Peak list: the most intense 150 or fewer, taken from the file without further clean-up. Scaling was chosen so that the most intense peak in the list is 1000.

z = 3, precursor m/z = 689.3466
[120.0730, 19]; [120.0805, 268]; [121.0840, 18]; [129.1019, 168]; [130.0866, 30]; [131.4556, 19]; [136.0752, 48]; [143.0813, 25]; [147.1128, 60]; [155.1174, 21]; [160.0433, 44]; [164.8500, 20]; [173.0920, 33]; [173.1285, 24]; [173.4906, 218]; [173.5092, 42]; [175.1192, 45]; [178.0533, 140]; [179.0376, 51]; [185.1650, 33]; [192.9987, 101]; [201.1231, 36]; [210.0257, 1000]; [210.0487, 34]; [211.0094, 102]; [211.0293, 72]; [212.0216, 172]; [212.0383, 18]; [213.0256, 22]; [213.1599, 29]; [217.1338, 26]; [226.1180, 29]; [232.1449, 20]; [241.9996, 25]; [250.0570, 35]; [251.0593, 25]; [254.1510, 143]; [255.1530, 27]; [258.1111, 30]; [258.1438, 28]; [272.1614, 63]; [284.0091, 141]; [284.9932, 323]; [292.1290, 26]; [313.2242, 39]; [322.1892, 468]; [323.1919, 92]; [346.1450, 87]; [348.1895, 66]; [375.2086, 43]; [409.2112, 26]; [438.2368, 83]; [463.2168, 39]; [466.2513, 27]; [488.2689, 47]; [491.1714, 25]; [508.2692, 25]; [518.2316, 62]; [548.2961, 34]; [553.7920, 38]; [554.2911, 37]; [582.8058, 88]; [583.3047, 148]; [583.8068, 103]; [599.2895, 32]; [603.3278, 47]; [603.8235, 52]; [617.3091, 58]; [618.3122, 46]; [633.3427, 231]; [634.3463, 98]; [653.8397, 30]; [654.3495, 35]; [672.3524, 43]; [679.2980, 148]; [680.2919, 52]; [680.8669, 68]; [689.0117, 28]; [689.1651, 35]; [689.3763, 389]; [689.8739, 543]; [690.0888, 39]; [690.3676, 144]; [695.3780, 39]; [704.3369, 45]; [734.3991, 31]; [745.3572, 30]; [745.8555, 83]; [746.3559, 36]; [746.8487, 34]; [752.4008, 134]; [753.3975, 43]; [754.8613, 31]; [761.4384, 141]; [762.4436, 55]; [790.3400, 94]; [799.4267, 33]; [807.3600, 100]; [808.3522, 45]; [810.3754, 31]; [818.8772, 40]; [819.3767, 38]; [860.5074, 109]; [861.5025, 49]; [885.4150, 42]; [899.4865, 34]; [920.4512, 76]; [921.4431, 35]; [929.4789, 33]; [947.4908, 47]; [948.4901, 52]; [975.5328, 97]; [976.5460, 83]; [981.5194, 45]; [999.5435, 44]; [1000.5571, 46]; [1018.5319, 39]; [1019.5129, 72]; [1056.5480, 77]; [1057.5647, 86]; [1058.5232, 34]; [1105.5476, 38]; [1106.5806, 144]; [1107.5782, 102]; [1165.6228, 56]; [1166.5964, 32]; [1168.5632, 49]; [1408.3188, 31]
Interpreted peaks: 120.08 imm(F); 679.30 y7+; 807.36 y8+; 790.34 y8-NH3+; 920.45 y9+; 348.19 y4+; 147.11 y1+; 1168.56 y11+; 981.52 b9-H2O+; 999.54 b9+; 313.22 b3+; 463.22 y5+; 799.43 b7+; 130.09 y1-NH3+; 121.08 imm(F) isotope
Call: KLAPQC(+57.02)TVTFLQSEDGSGK (fairly high)
PTMs: carbamidomethylation on C6 | Formula: C88H144N24O31S | Calculated monoisotopic mass: 2065.0150 Da | Precursor error: +1.4 ppm | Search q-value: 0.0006 | From protein: Hexokinase-3 (Hk3, Q3TRM8) | Residues: 886-904 | Organism: Mus musculus | Observed mass: 2065.018 Da

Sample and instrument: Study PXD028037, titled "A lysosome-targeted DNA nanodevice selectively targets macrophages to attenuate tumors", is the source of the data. Origin (species): Mus musculus. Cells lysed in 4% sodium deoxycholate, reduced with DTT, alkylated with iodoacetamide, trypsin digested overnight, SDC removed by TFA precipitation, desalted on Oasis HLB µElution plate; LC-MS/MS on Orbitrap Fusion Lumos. The digestion used trypsin. MS2 spectra: HCD, acquired on Orbitrap Fusion Lumos.